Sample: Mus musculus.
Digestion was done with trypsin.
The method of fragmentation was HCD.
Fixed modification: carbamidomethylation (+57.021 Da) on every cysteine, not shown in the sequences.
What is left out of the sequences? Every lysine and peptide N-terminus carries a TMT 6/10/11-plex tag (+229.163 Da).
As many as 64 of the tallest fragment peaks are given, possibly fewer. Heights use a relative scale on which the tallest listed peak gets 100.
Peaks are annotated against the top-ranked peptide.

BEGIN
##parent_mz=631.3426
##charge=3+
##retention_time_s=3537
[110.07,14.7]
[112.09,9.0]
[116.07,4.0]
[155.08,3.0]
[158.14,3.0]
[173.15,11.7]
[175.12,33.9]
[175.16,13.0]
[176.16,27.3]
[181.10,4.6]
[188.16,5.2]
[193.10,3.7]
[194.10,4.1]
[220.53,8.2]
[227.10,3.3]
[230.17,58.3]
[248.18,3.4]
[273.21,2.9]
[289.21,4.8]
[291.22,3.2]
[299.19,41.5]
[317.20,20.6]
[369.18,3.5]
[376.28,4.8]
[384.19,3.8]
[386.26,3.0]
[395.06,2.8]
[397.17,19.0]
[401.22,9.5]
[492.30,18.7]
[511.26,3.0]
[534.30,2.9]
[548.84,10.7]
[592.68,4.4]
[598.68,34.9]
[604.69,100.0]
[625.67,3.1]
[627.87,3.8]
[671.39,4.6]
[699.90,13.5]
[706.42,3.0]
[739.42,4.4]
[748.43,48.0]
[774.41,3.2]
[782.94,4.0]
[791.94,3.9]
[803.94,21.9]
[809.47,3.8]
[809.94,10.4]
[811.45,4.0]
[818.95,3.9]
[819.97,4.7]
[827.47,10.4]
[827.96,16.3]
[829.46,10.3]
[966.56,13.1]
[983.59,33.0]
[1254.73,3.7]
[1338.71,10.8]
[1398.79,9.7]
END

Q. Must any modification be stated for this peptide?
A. Yes, this peptide carries phosphorylation on S1.

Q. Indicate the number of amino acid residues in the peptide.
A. 13 residues long.

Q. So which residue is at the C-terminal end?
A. R (arginine).

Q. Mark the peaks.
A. 175.12 -> y1 +R; 401.22 -> y3 +PE; 983.59 -> y6 +PKQ; 492.30 -> y6++; 548.84 -> y7++ +L; 1254.73 -> y9 +SA; 627.87 -> y9++; 671.39 -> y10++ +S; 1398.79 -> y11 +G; 699.90 -> y11++; 748.43 -> y12++ +P; 397.17 -> b1 +S[Phospho]; 384.19 -> y3-NH3; 511.26 -> y4-H2O; 966.56 -> y6-NH3; 739.42 -> y12-H2O++; 811.45 -> b7-H3PO4; 369.18 -> a1; 598.68 -> prec-H3PO4+++; 625.67 -> prec-NH3+++; 809.47 -> internal PKQPE; 112.09 -> immonium R-NH3; 230.17 -> whole tag

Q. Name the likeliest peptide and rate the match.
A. S[Phospho]PGSSALPKQPER [99%]

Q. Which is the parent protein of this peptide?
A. Transmembrane protein 127 (Tmem127, Q8BGP5), residues 17 to 29.

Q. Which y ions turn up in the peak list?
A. y1, y3, y6, y7, y9, y10, y11 and y12.

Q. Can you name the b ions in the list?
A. b1.